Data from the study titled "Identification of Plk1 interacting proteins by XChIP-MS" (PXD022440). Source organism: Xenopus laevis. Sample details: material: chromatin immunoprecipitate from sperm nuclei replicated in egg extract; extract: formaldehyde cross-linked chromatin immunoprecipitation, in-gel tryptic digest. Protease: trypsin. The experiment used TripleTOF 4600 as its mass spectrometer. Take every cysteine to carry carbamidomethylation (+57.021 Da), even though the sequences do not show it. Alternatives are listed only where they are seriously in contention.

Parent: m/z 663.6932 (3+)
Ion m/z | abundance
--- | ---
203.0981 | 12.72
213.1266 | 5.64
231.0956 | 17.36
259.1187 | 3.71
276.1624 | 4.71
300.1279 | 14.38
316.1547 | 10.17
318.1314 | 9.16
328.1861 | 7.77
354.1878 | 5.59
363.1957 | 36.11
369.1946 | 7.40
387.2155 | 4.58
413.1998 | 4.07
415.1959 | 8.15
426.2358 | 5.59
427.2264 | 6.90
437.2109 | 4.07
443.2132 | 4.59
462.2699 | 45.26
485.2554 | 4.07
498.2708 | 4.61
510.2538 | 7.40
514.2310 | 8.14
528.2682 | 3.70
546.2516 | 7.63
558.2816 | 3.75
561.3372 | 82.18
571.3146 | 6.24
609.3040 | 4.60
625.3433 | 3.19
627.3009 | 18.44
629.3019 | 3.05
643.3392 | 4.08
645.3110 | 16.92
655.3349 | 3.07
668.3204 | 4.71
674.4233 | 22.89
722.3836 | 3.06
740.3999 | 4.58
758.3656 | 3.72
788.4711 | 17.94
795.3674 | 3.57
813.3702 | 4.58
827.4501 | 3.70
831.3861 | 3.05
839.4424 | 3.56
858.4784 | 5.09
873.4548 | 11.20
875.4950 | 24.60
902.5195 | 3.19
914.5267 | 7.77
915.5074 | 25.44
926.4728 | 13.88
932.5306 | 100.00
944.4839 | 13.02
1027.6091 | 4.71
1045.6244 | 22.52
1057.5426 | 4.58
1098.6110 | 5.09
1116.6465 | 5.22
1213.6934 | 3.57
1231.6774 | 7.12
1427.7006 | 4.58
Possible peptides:
* TESIDVLDALGSNIVVSTR, 99%
Modifications: none
Chemical formula: C84H145N23O32
Calculated mass: 1988.0426 Da
Error: +7.6 ppm
Bonds covered: 13 of 18
Protein: NADH-ubiquinone oxidoreductase 75 kDa subunit, mitochondrial (ndufs1.L, A0A8J0TIW2)
Organism: Xenopus laevis
Observed mass: 1988.058 Da
Order taken from the database: T1-E2, I4-V6, A9-L10, T18-R19
Fragment ions:
y2	276.1624
y3	363.1957
y4	462.2699
y5	561.3372
y6	674.4233
y7	788.4711
y8	875.4950
y9	932.5306
y11	1116.6465
y12	1231.6774
b2	231.0956
b3	318.1314
b6	645.3110
b10	1057.5426
y8-NH3	858.4784
y9-NH3	915.5074
y10-H2O	1027.6091
y11-H2O	1098.6110
y16-H2O 2+	827.4501
b4-H2O	413.1998
b6-H2O	627.3009
int(IDV)	328.1861
int(DVLD)	443.2132